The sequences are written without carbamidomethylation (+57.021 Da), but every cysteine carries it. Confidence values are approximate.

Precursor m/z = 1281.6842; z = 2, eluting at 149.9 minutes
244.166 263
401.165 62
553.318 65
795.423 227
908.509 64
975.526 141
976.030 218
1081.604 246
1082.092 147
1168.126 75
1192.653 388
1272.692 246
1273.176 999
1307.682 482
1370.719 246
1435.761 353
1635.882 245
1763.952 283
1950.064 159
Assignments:
* 401.165 = b4
* 553.318 = y4
* 795.423 = y6
* 908.509 = y7
* 975.526 = y17²⁺
* 976.030 = y17²⁺ M+1
* 1081.604 = y19²⁺
* 1192.653 = y10
* 1272.692 = precursor-H2O²⁺
* 1273.176 = precursor-NH3²⁺
* 1307.682 = y11
* 1370.719 = b13
* 1435.761 = y12
* 1635.882 = y14
* 1763.952 = y15
* 1950.064 = y17
ID: VEGDVISVQSLKDANVINQHIQR [0.90]
Formula: C109H184N34O37
Theoretical neutral mass: 2561.3562 Da
Precursor error: -0.9 ppm
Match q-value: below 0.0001
From protein: Large ribosomal subunit protein uL15 (rplO, Q88QL6)
Location: 85-107
Observed mass: 2561.354 Da

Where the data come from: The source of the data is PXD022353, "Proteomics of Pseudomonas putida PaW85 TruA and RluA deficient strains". The sample material stems from Pseudomonas putida KT2440. Cleavage enzyme: trypsin. The instrument was LTQ Orbitrap XL.